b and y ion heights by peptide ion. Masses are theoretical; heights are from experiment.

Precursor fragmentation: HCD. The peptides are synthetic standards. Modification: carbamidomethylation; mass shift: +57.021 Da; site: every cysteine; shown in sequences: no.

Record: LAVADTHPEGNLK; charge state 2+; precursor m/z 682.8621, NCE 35
147.113 : 22 = y1
185.128 : 64 = b2
260.197 : 6 = y2
284.197 : 23 = b3
355.234 : 3 = b4
374.240 : 4 = y3
397.711 : 7 = y7²⁺
431.261 : 14 = y4
448.235 : 8 = y8²⁺
470.261 : 3 = b5
496.246 : 6 = b10²⁺
505.749 : 7 = y9²⁺
541.267 : 22 = y10²⁺
560.304 : 8 = y5
571.309 : 4 = b6
590.801 : 27 = y11²⁺
626.320 : 13 = y12²⁺
657.357 : 100 = y6
708.367 : 9 = b7
794.416 : 17 = y7
895.463 : 21 = y8
1010.490 : 19 = y9
1081.527 : 32 = y10
1105.527 : 9 = b11
1180.596 : 14 = y11
1218.611 : 3 = b12

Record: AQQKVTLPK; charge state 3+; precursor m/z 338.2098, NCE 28
122.586 : 1 = y2²⁺
147.113 : 17 = y1
200.103 : 13 = b2
229.652 : 1 = y4²⁺
244.166 : 100 = y2
328.162 : 5 = b3
328.690 : 1 = b6²⁺
343.234 : 4 = y6²⁺
357.250 : 12 = y3
407.263 : 1 = y7²⁺
456.257 : 1 = b4
458.297 : 19 = y4
471.293 : 1 = y8²⁺
555.325 : 3 = b5
557.366 : 14 = y5
656.373 : 2 = b6
685.461 : 5 = y6

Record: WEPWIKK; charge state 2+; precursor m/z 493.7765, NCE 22
147.113 : 3 = y1
275.208 : 2 = y2
316.129 : 47 = b2
336.216 : 10 = y5²⁺
388.292 : 1 = y3
400.737 : 1 = y6²⁺
574.371 : 1 = y4
599.261 : 1 = b4
671.424 : 100 = y5
712.345 : 2 = b5
800.466 : 5 = y6
840.440 : 1 = b6

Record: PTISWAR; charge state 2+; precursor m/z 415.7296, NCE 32
175.119 : 15 = y1
199.108 : 24 = b2
246.156 : 4 = y2
312.192 : 1 = b3
399.224 : 1 = b4
432.235 : 10 = y3
519.267 : 58 = y4
632.352 : 77 = y5
733.399 : 100 = y6

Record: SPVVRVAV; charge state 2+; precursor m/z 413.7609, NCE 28
118.086 : 7 = y1
185.092 : 22 = b2
189.123 : 4 = y2
270.169 : 4 = b5²⁺
284.160 : 7 = b3
288.192 : 1 = y3
319.703 : 4 = b6²⁺
321.719 : 2 = y6²⁺
355.221 : 5 = b7²⁺
370.245 : 83 = y7²⁺
383.229 : 1 = b4
444.293 : 17 = y4
539.330 : 5 = b5
543.361 : 80 = y5
638.398 : 5 = b6
642.430 : 100 = y6
709.436 : 8 = b7
739.482 : 12 = y7

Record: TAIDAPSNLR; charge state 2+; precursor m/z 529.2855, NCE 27
173.092 : 66 = b2
175.119 : 2 = y1
286.176 : 14 = b3
288.203 : 1 = y2
293.669 : 6 = y5²⁺
329.188 : 12 = y6²⁺
386.701 : 1 = y7²⁺
401.203 : 14 = b4
402.246 : 1 = y3
443.243 : 20 = y8²⁺
472.240 : 8 = b5
478.762 : 1 = y9²⁺
489.278 : 5 = y4
569.293 : 2 = b6
586.331 : 100 = y5
657.368 : 51 = y6
772.395 : 96 = y7
883.452 : 1 = b9
885.479 : 36 = y8
956.516 : 2 = y9

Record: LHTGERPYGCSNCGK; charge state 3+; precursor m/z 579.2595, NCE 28
147.113 : 3 = y1
204.134 : 2 = y2
251.150 : 36 = b2
347.685 : 1 = b6²⁺
352.198 : 3 = b3
364.165 : 2 = y3
391.650 : 1 = y7²⁺
477.743 : 1 = b8²⁺
521.708 : 1 = y9²⁺
565.240 : 1 = y5
586.269 : 1 = b10²⁺
599.758 : 1 = y10²⁺
664.280 : 1 = y11²⁺
692.790 : 21 = y12²⁺
743.314 : 100 = y13²⁺
766.822 : 1 = b13²⁺
782.292 : 1 = y7
1042.408 : 1 = y9

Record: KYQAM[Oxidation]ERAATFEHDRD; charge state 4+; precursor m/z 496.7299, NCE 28
134.045 : 11 = y1
271.620 : 37 = y4²⁺
290.146 : 7 = y2
292.166 : 5 = b2
336.141 : 6 = y5²⁺
405.173 : 21 = y3
406.527 : 2 = y10³⁺
409.675 : 5 = y6²⁺
420.224 : 3 = b3
449.541 : 2 = y11³⁺
491.261 : 16 = b4
495.717 : 2 = y8²⁺
522.232 : 19 = y13³⁺
527.249 : 7 = b13³⁺
531.236 : 2 = y9²⁺
533.261 : 4 = b9²⁺
542.232 : 38 = y4
564.918 : 45 = y14³⁺
565.591 : 16 = b14³⁺
583.785 : 22 = b10²⁺
619.272 : 100 = y15³⁺
657.319 : 19 = b11²⁺
671.274 : 10 = y5
673.808 : 2 = y11²⁺
721.840 : 14 = b12²⁺
747.326 : 5 = y12²⁺
782.844 : 24 = y13²⁺
818.343 : 2 = y6
846.873 : 4 = y14²⁺

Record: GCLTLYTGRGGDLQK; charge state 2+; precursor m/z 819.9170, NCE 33
147.113 : 32 = y1
218.059 : 96 = b2
331.143 : 31 = b3
388.255 : 11 = y3
432.191 : 31 = b4
604.325 : 11 = y11²⁺
617.325 : 8 = y6
654.849 : 11 = y12²⁺
711.391 : 10 = y13²⁺
830.448 : 12 = y8
931.496 : 62 = y9
1079.530 : 8 = b10
1094.559 : 100 = y10
1207.643 : 48 = y11
1251.579 : 45 = b12
1308.691 : 59 = y12
1364.663 : 12 = b13
1421.775 : 10 = y13